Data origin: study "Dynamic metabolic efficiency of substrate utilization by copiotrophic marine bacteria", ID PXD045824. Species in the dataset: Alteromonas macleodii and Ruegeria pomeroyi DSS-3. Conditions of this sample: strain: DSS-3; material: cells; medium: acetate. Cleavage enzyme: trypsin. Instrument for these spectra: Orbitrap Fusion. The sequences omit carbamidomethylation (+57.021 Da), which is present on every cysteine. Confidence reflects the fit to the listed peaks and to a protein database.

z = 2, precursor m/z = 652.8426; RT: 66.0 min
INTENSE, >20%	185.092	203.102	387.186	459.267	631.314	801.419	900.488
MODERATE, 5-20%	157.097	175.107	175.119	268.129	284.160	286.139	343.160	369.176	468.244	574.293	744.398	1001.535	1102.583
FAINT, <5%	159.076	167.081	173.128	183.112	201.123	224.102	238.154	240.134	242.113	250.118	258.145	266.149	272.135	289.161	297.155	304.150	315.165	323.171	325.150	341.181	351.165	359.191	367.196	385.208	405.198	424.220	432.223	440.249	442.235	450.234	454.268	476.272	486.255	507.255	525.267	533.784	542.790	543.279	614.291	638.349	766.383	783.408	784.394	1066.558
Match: TTTTVGLGDGLNR - 0.99
Theoretical neutral mass: 1303.6732 Da | Error: -1.9 ppm | Bond coverage: 10 of 12 | From protein: Formate--tetrahydrofolate ligase (fhs1, Q5LNV0) | Organism: Ruegeria pomeroyi | Stretches of unproven order: G10-L11
Explained peaks:
175.119 → y1
289.161 → y2
459.267 → y4
574.293 → y5
631.314 → y6
744.398 → y7
801.419 → y8
900.488 → y9
1001.535 → y10
1102.583 → y11
203.102 → b2
304.150 → b3
405.198 → b4
272.135 → y2-NH3
442.235 → y4-NH3
614.291 → y6-NH3
783.408 → y8-H2O
784.394 → y8-NH3
542.790 → y11-H2O²⁺
185.092 → b2-H2O
286.139 → b3-H2O
387.186 → b4-H2O
486.255 → b5-H2O
543.279 → b6-H2O
175.107 → a2
157.097 → int. VG
173.128 → int. TV-CO
183.112 → int. TV-H2O
201.123 → int. TV
240.134 → int. TVG-H2O
258.145 → int. TVG
343.160 → int. GLGD
359.191 → int. TTVG